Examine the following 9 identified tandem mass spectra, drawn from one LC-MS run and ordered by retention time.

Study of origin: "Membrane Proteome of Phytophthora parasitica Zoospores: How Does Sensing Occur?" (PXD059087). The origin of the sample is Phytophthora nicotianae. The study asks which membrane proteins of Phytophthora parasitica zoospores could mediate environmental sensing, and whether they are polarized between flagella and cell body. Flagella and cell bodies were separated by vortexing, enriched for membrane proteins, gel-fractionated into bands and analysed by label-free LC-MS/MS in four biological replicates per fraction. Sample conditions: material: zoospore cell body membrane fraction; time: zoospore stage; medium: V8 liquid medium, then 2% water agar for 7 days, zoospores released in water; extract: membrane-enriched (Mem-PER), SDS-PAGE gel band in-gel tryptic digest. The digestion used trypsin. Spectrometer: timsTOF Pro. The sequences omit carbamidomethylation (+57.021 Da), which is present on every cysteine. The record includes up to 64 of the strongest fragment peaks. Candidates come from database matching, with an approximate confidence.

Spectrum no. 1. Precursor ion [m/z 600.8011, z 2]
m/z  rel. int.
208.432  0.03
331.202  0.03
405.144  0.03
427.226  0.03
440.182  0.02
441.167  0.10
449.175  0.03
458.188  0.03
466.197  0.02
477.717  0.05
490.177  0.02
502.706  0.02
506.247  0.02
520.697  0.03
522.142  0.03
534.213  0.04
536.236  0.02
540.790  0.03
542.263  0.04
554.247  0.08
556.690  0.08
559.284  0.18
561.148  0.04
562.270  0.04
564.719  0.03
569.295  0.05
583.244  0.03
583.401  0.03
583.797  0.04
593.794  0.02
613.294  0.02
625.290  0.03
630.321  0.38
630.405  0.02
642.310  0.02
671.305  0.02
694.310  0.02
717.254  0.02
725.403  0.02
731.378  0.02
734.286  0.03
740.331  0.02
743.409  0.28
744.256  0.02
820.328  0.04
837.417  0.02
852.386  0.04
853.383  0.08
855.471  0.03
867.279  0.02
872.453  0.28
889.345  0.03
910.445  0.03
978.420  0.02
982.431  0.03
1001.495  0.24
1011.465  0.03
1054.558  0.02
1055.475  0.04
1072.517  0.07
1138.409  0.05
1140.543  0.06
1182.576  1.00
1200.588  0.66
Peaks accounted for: 331.202 is y3, 427.226 is y4-H2O, 440.182 is b4-H2O, 441.167 is b4-NH3, 458.188 is b4, 542.263 is y5-NH3, 554.247 is b5-NH3, 559.284 is y5, 613.294 is y6-NH3, 625.290 is b6-NH3, 630.321 is y6, 642.310 is b6, 725.403 is y7-H2O, 743.409 is y7, 852.386 is b8-H2O, 853.383 is b8-NH3, 872.453 is y8, 1001.495 is y9, 1072.517 is y10, 1200.588 is precursor
Candidate sequences: {"QAEELANNPSK": 0.99}
Chemical formula: C49H81N15O20
Precursor mass error: +7.8 ppm
Cleavages seen: 7 of 10
Stretches of unproven order: P9-K11

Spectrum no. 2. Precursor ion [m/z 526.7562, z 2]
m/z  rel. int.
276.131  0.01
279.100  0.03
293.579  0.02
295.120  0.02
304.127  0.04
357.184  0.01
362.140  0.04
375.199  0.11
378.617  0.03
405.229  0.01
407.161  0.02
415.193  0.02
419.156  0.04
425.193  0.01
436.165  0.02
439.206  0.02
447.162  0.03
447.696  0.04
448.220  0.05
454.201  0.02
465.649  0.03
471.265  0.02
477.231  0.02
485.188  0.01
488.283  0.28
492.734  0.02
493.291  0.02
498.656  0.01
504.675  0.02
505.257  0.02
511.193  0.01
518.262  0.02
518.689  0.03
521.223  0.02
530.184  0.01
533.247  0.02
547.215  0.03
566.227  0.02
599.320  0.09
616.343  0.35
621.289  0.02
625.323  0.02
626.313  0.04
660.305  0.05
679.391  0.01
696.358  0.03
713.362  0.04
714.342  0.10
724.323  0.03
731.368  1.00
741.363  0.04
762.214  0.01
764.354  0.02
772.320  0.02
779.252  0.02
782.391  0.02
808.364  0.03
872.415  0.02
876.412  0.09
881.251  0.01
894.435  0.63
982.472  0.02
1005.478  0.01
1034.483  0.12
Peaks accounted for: 279.100 is int. YD, 304.127 is b3-H2O, 375.199 is y3, 419.156 is b4-H2O, 439.206 is y7-NH3^2+, 488.283 is y4, 547.215 is b5-H2O, 599.320 is y5-NH3, 616.343 is y5, 660.305 is b6-H2O, 713.362 is y6-H2O, 714.342 is y6-NH3, 731.368 is y6, 894.435 is y7
Candidate sequences: {"GTYDQLEAR": 0.99}
Chemical formula: C44H69N13O17
Precursor mass error: +4.2 ppm
Cleavages seen: 5 of 8
Stretches of unproven order: G1-T2, E7-R9

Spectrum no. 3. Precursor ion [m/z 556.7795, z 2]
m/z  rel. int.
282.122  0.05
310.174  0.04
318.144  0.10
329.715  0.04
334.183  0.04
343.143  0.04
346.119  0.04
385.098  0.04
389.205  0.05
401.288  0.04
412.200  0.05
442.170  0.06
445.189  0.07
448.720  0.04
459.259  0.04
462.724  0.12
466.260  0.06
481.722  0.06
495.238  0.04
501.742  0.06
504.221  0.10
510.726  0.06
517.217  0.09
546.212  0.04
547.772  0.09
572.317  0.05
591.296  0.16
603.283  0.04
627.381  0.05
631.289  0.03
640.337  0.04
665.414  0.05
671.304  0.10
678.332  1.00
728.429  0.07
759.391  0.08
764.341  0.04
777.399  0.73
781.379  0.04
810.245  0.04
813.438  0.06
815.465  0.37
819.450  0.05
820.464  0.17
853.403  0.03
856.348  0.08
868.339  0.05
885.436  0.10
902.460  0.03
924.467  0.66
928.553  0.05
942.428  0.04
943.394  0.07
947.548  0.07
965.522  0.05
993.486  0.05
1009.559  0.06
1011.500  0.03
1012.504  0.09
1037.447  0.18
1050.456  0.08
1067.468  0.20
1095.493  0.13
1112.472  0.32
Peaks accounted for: 318.144 is b3-H2O, 389.205 is y7^2+, 547.772 is precursor-H2O^2+, 591.296 is y5, 678.332 is y6, 759.391 is y7-H2O, 777.399 is y7, 924.467 is y8, 993.486 is y9-H2O, 1011.500 is y9
Candidate sequences: {"TSFVSEEVSK": 0.99}
Chemical formula: C48H77N11O19
Precursor mass error: +4.2 ppm
Cleavages seen: 5 of 9
Stretches of unproven order: E6-K10

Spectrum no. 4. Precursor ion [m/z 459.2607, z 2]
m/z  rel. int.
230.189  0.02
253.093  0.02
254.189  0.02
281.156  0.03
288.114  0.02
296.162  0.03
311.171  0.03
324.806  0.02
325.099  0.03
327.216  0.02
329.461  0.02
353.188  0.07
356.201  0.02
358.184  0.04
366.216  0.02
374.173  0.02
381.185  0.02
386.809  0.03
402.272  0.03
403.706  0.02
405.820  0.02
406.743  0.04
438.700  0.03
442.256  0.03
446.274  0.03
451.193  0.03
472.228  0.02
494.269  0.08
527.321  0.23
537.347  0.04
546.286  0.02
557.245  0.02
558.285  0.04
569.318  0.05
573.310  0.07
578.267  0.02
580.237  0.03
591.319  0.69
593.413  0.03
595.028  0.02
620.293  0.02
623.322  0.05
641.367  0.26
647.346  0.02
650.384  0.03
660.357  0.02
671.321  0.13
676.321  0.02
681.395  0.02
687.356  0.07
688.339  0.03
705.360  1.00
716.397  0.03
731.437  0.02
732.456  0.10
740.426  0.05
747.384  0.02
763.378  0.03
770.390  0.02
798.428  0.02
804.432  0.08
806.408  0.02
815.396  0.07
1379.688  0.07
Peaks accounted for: 296.162 is y5^2+, 311.171 is int. VNP, 353.188 is y6^2+, 358.184 is int. PIM[Oxidation], 381.185 is y3, 472.228 is int. NPIM[Oxidation], 494.269 is y4, 527.321 is y5-CH4SO, 537.347 is b5, 573.310 is y5-H2O, 591.319 is y5, 641.367 is y6-CH4SO, 687.356 is y6-H2O, 688.339 is y6-NH3, 705.360 is y6, 804.432 is y7
Candidate sequences: {"LVNPIM[Oxidation]SK": 0.99}
Chemical formula: C40H72N10O12S
Precursor mass error: +1.8 ppm
Cleavages seen: 5 of 7
Stretches of unproven order: M6-K8

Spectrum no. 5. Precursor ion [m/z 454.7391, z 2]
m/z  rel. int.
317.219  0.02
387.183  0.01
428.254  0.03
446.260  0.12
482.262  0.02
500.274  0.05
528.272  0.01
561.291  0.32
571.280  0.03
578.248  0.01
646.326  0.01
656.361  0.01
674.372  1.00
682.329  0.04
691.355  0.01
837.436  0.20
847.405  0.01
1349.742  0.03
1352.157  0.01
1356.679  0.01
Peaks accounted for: 317.219 is y3, 428.254 is y4-H2O, 446.260 is y4, 561.291 is y5, 656.361 is y6-H2O, 674.372 is y6, 837.436 is y7
Candidate sequences: {"AYLDEGLK": 0.99}
Chemical formula: C41H65N9O14
Precursor mass error: -1.6 ppm
Cleavages seen: 5 of 7
Stretches of unproven order: G6-K8

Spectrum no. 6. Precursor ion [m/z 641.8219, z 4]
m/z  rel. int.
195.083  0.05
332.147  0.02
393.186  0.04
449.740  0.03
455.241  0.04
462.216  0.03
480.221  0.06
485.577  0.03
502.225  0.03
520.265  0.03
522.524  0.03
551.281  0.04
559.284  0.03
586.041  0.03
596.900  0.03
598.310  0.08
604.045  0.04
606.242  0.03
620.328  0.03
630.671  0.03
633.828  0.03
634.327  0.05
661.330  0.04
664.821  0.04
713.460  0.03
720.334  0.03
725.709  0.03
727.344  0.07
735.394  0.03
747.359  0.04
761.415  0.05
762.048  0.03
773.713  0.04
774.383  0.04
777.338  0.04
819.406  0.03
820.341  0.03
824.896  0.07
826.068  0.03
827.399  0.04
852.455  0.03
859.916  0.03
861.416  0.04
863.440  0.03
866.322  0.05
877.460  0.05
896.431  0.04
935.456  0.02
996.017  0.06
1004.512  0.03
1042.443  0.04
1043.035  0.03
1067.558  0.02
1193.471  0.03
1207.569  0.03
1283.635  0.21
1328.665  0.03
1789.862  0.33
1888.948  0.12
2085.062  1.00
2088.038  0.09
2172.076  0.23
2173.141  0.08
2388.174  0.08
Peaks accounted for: 449.740 is y7^2+, 661.330 is y11-NH3^2+, 727.344 is y12^2+, 761.415 is y6, 773.713 is y21^3+, 824.896 is b17-H2O^2+, 859.916 is y15^2+, 1043.035 is y19^2+, 1789.862 is y16, 1888.948 is y17, 2085.062 is y19, 2172.076 is y20, 2388.174 is y22-H2O
Candidate sequences: {"ASSFSPVVAAGHDTTTHHEVVTWK": 0.90}
Chemical formula: C114H170N32O36
Precursor mass error: +5.0 ppm
Cleavages seen: 9 of 23
Stretches of unproven order: A1-S3, P6-V7, A10-H12, D13-H17, E19-K24

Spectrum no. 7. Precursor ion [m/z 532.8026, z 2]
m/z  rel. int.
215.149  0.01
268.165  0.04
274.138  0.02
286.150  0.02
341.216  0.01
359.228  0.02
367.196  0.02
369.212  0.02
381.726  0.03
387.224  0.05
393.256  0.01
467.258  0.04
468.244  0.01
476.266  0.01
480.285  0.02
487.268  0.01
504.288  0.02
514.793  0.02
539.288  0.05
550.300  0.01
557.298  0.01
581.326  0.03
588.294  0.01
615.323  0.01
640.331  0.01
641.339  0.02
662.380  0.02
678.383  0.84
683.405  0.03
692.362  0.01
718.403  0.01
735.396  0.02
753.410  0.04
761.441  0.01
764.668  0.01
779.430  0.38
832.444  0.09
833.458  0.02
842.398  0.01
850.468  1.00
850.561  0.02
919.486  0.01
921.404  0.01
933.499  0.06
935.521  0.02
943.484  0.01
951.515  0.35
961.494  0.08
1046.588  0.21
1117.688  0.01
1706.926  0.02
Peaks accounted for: 268.165 is b3-H2O, 274.138 is int. TAT, 359.228 is a4, 369.212 is b4-H2O, 387.224 is b4, 467.258 is y9-H2O^2+, 476.266 is y9^2+, 480.285 is y4, 581.326 is y5, 678.383 is y6, 753.410 is b8-H2O, 779.430 is y7, 850.468 is y8, 933.499 is y9-H2O, 951.515 is y9
Candidate sequences: {"LTATPTSVFK": 0.99}
Chemical formula: C49H81N11O15
Precursor mass error: -0.7 ppm
Cleavages seen: 6 of 9
Stretches of unproven order: S7-K10

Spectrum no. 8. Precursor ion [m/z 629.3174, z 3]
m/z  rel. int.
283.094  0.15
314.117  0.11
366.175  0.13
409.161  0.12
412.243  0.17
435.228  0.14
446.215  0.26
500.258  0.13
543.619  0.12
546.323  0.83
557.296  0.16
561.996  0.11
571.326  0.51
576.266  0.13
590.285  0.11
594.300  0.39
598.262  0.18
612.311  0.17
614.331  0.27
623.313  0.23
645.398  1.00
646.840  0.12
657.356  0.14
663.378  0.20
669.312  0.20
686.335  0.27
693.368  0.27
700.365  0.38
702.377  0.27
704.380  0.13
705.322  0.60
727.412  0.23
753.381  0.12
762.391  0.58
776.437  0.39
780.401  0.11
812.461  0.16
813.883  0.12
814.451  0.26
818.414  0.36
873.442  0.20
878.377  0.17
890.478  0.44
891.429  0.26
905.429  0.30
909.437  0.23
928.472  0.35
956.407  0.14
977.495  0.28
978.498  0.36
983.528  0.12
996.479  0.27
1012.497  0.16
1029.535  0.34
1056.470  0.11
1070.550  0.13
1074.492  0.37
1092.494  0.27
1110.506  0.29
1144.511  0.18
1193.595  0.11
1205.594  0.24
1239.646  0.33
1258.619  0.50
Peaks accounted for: 366.175 is b3, 446.215 is b8-H2O^2+, 546.323 is y6, 594.300 is b5, 623.313 is precursor-H2O^3+, 645.398 is y7, 646.840 is y13^2+, 693.368 is b6, 762.391 is b7-H2O, 776.437 is y8, 780.401 is b7, 873.442 is y9-NH3, 890.478 is y9, 891.429 is b8-H2O, 909.437 is b8, 977.495 is y10, 996.479 is b9, 1092.494 is b10-H2O, 1110.506 is b10, 1193.595 is y12
Candidate sequences: {"EHVVEVSESNMVTIAGGK": 0.99}
Chemical formula: C79H132N22O29S
Precursor mass error: +2.8 ppm
Cleavages seen: 9 of 17
Stretches of unproven order: E1-V3, V4-E5, T13-K18

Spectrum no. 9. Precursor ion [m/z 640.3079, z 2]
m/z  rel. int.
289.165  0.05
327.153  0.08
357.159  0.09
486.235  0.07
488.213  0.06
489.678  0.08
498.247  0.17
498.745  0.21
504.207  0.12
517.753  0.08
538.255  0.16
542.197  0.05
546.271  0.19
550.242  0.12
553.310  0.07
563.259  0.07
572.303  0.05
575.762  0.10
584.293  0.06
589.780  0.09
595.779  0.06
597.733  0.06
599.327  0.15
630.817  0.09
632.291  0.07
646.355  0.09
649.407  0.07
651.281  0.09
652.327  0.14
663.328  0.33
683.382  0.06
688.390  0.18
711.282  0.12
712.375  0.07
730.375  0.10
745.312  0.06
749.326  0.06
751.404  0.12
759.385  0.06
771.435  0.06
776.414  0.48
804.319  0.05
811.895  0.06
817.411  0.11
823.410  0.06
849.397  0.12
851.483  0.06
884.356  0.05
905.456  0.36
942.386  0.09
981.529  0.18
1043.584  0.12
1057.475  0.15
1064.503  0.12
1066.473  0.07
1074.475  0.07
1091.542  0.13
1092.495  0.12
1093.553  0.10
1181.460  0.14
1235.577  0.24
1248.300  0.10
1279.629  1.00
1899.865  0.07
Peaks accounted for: 289.165 is y2, 357.159 is b3-H2O, 504.207 is b4, 546.271 is y8^2+, 550.242 is y4, 599.327 is y5-CH4SO, 663.328 is y5, 712.375 is b6-H2O, 730.375 is b6, 759.385 is y6-NH3, 776.414 is y6, 905.456 is y7, 1091.542 is y8
Candidate sequences: {"STWEILM[Oxidation]NNR": 0.99}
Chemical formula: C54H86N16O18S
Precursor mass error: -1.1 ppm
Cleavages seen: 6 of 9
Stretches of unproven order: S1-T2, M7-N8, N9-R10